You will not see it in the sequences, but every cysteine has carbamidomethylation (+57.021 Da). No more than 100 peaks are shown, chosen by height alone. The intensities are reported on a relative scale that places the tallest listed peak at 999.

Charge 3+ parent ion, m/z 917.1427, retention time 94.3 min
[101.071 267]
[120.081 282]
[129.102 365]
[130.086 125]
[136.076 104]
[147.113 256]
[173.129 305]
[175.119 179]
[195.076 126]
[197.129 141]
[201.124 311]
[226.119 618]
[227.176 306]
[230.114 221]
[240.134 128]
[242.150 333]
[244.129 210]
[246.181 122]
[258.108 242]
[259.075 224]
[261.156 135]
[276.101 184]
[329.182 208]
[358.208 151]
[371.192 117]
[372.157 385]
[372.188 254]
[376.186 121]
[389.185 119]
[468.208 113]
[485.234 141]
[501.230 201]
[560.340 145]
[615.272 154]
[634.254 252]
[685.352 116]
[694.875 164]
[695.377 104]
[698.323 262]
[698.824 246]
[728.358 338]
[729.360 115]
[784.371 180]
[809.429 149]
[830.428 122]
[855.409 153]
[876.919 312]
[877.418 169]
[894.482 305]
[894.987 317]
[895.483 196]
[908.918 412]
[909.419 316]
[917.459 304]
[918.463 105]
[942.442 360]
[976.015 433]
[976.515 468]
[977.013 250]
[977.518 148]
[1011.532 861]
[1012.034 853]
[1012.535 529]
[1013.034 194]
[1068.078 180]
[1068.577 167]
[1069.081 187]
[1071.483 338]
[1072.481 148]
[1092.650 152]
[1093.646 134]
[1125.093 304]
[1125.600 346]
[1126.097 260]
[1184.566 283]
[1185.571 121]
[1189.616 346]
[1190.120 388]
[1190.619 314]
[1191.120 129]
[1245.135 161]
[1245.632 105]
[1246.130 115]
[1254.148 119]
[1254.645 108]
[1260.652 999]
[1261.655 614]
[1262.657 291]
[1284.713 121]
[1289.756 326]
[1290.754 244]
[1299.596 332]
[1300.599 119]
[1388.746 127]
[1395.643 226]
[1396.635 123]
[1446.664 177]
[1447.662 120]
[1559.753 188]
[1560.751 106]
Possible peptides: {"[+43.0058]-SLQENIAYGLTQKPTMEEITAAAVK": "99%"}
Share of listed intensity explained: 57%
Precursor neutral mass: 2748.406 Da
Stretches of unproven order: S1-L2, G9-L10, T11-Q12, P14-I19, T20-A23
Interpreted peaks: y1 = 147.113, y2 = 246.181, y6 = 560.340, y12 = 1260.652, y13 = 1388.746, y13^2 = 694.875, y15^2 = 809.429, y17^2 = 894.482, y18^2 = 976.015, y19^2 = 1011.532, y20^2 = 1068.078, y21^2 = 1125.093, y22^2 = 1189.616, b2 = 244.129, b3 = 372.188, b4 = 501.230, b5 = 615.272, b6 = 728.358, y1-H2O = 129.102, y1-NH3 = 130.086, y23-NH3^2 = 1245.135, b2-H2O = 226.119, internal AAV = 242.150, internal TQK = 358.208, internal LQE = 371.192, internal LQEN = 485.234, immonium Q = 101.071, immonium Y = 136.076, y13^2 isotope = 695.377, b6 isotope = 729.360, y17^2 isotope = 894.987, y17^2 2nd isotope = 895.483, y18^2 isotope = 976.515, y18^2 2nd isotope = 977.013, y18^2 3rd isotope = 977.518, y19^2 isotope = 1012.034, y19^2 2nd isotope = 1012.535, y19^2 3rd isotope = 1013.034, y20^2 isotope = 1068.577, y20^2 2nd isotope = 1069.081, y21^2 isotope = 1125.600, y21^2 2nd isotope = 1126.097, y22^2 isotope = 1190.120, y22^2 2nd isotope = 1190.619, y22^2 3rd isotope = 1191.120, y23-NH3^2 isotope = 1245.632, y23-NH3^2 2nd isotope = 1246.130, y12 isotope = 1261.655, y12 2nd isotope = 1262.657

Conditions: The sample was taken from Homo sapiens. The protein sample was treated with trypsin for digestion. The experiment used HCD for fragmentation.